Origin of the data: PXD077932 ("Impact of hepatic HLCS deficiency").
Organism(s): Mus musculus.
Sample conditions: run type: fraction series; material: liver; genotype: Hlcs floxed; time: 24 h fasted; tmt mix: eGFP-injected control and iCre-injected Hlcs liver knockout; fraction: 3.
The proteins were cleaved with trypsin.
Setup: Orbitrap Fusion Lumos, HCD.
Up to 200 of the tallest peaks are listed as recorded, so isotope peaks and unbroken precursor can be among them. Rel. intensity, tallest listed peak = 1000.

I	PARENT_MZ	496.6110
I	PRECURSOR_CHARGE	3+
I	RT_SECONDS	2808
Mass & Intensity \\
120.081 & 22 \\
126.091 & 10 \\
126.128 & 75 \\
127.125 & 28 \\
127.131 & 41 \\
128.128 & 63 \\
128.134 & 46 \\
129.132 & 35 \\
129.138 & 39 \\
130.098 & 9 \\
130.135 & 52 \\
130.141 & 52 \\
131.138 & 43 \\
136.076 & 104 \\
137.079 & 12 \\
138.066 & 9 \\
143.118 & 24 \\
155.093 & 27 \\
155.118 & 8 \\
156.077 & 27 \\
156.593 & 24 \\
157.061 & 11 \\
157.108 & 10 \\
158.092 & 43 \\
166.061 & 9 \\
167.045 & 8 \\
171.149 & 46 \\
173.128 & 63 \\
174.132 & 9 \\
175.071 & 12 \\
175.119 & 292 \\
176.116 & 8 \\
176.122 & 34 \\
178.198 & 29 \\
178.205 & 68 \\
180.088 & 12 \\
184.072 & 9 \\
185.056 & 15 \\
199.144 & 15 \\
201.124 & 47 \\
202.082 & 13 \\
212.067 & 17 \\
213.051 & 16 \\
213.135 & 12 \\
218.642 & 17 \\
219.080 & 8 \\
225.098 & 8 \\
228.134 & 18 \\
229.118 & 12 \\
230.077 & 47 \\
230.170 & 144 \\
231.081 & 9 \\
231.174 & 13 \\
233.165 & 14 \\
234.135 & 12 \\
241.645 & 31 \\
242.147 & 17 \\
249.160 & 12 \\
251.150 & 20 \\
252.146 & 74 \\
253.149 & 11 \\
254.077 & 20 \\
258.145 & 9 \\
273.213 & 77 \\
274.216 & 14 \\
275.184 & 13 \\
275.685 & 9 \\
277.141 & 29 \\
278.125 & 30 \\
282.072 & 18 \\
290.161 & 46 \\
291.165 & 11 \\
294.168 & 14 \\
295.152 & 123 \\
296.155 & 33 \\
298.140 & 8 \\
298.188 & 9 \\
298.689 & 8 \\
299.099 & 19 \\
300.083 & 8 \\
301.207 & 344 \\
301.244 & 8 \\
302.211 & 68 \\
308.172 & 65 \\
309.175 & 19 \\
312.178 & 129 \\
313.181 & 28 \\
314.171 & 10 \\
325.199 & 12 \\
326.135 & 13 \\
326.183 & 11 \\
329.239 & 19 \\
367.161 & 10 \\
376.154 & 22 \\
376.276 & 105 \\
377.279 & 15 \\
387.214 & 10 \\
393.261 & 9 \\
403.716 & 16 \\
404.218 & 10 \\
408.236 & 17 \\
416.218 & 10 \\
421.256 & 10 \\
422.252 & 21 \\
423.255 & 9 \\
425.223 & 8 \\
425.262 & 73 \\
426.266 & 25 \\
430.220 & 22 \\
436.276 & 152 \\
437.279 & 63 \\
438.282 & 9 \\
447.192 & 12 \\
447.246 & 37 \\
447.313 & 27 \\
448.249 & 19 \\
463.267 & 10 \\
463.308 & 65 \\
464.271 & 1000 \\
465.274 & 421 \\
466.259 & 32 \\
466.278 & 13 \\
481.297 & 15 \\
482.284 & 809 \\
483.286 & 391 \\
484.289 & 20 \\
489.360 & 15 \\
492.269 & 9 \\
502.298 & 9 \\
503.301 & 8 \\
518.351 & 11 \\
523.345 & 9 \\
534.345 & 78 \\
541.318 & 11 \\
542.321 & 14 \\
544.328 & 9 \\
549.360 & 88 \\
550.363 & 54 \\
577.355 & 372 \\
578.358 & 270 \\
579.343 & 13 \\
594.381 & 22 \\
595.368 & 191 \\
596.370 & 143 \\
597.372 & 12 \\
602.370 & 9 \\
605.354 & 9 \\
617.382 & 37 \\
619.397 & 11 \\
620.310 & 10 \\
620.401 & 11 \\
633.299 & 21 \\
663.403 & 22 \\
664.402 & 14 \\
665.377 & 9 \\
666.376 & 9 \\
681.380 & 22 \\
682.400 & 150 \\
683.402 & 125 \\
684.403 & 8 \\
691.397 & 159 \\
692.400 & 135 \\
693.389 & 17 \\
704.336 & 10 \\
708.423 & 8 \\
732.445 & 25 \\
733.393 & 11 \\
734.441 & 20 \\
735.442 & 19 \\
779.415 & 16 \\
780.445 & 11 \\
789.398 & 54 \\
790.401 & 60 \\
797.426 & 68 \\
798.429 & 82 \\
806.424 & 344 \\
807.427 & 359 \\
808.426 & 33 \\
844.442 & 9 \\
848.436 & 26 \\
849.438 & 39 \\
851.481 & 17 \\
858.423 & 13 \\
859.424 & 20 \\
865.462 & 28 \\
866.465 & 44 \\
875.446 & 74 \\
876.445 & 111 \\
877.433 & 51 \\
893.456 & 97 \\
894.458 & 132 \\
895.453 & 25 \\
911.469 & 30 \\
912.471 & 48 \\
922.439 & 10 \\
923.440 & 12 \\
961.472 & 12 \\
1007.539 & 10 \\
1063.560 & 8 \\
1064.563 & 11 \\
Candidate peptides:
1. (tmt)-AYINDSIGLHR - high, 99%
Modifications: a TMT 6/10/11-plex tag on the N-terminus; Calculated monoisotopic mass: 1486.8095 Da; Error: +1.1 ppm; Share of listed intensity explained: 76%; Bond coverage: 10 of 10; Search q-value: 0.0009; Species: Mus musculus; Observed mass: 1486.811 Da; Cleavage: one end was not made by the enzyme; Residues the ladder does not order: none
Explained peaks: y1 = 175.119 | y2 = 312.178 | y2++ = 156.593 | y3 = 425.262 | y3++ = 213.135 | y4 = 482.284 | y4++ = 241.645 | y5 = 595.368 | y5++ = 298.188 | y6 = 682.400 | y7 = 797.426 | y8 = 911.469 | b1 = 301.207 | b2 = 464.271 | b3 = 577.355 | b4 = 691.397 | b5 = 806.424 | b6 = 893.456 | b8 = 1063.560 | y1-H2O = 157.108 | y1-NH3 = 158.092 | y2-H2O = 294.168 | y2-NH3 = 295.152 | y3-NH3 = 408.236 | y6-NH3 = 665.377 | y7-H2O = 779.415 | b5-NH3 = 789.398 | b6-H2O = 875.446 | a1 = 273.213 | a2 = 436.276 | a3 = 549.360 | a4 = 663.403 | a6 = 865.462 | int SI-CO = 173.128 | int SI = 201.124 | int ND-CO = 202.082 | int IN = 228.134 | int ND = 230.077 | int LH = 251.150 | int SIG = 258.145 | int GLH = 308.172 | int IGLH = 421.256 | immonium Y = 136.076 | whole tag = 230.170 | reporter = 126.128 | reporter = 127.125 | reporter = 127.131 | reporter = 128.128 | reporter = 128.134 | reporter = 129.132 | reporter = 129.138 | reporter = 130.135 | reporter = 130.141 | reporter = 131.138 | immonium Y isotope = 137.079 | int SI-CO isotope = 174.132 | y1 isotope = 176.122 | int ND isotope = 231.081 | whole tag isotope = 231.174 | y4++ isotope = 242.147 | a1 isotope = 274.216 | y2-NH3 isotope = 296.155 | b1 isotope = 302.211 | int GLH isotope = 309.175 | y2 isotope = 313.181 | y3 isotope = 426.266 | a2 isotope = 437.279 | a2 2nd isotope = 438.282 | b2 isotope = 465.274 | b2 2nd isotope = 466.278 | y4 isotope = 483.286 | y4 2nd isotope = 484.289 | a3 isotope = 550.363 | b3 isotope = 578.358 | y5 isotope = 596.370 | y5 2nd isotope = 597.372 | a4 isotope = 664.402 | y6 isotope = 683.402 | y6 2nd isotope = 684.403 | b4 isotope = 692.400 | b5 isotope = 807.427 | b5 2nd isotope = 808.426 | b8 isotope = 1064.563